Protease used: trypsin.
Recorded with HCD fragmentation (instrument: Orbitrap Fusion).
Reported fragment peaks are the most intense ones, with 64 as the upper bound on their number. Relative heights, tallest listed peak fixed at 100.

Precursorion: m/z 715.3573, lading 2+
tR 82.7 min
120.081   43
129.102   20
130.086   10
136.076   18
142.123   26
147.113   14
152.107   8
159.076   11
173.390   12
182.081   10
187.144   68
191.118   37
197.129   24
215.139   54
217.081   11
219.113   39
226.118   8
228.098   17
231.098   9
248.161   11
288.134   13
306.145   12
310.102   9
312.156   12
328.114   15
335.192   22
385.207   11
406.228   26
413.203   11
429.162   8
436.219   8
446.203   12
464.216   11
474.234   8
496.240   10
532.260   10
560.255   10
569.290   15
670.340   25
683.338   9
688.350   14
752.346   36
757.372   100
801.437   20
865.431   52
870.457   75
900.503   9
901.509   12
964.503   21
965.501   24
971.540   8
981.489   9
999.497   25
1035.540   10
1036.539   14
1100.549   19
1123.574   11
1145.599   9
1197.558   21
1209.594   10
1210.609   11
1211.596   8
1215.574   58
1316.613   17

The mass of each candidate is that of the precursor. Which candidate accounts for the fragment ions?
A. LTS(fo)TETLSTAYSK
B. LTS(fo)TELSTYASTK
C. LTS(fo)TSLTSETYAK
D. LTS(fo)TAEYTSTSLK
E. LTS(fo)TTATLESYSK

B. Count of matched b and y ions: 10 for A, 14 for B, 6 for C, 6 for D and 7 for E.

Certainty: 90%
Ions assigned: 147.113: y1; 248.161: y2; 335.192: y3; 406.228: y4; 569.290: y5; 670.340: y6; 757.372: y7; 870.457: y8; 999.497: y9; 1100.549: y10; 1215.574: y11; 1316.613: y12; 215.139: b2; 560.255: b5; 129.102: y1-H2O; 130.086: y1-NH3; 981.489: y9-H2O; 1197.558: y11-H2O; 197.129: b2-H2O; 312.156: b3-H2O; 413.203: b4-H2O; 187.144: a2; 532.260: a5; 159.076: int. AS; 217.081: int. TS(fo); 231.098: int. TE; 136.076: Y immonium